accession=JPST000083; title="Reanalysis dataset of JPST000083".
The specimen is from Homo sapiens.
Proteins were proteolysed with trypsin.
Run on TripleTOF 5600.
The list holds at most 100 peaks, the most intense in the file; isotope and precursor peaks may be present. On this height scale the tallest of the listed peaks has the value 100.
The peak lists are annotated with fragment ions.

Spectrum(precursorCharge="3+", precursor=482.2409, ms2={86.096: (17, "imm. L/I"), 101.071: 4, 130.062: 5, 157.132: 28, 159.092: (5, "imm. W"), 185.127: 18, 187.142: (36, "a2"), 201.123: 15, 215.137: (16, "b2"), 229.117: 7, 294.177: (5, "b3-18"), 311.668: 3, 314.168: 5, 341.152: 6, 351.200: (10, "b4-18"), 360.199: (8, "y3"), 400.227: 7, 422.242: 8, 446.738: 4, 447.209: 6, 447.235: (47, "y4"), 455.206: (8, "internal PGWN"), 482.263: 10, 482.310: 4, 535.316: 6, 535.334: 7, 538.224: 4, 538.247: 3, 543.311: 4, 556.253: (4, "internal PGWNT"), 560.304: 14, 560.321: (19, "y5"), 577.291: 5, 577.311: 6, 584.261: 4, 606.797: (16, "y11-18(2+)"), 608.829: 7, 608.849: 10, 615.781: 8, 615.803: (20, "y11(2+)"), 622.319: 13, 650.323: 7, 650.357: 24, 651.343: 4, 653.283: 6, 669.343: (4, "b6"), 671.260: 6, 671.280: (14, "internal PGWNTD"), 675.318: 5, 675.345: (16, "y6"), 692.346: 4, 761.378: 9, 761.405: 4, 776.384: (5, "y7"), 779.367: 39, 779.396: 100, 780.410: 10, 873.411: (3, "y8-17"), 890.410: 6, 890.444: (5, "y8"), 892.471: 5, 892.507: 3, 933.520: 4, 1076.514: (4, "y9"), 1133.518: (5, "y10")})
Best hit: TLPGWNTDISNAR
Confidence: confident
Mods: none | Calculated monoisotopic mass: 1443.7106 Da | Precursor error: -6.8 ppm | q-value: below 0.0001 | Protein: Adenylosuccinate synthetase isozyme 2 (ADSS2, P30520) | Position in protein: 404-416 | Neutral mass: 1443.701 Da | Order not fixed by the main ion series: T1-L2, N11-R13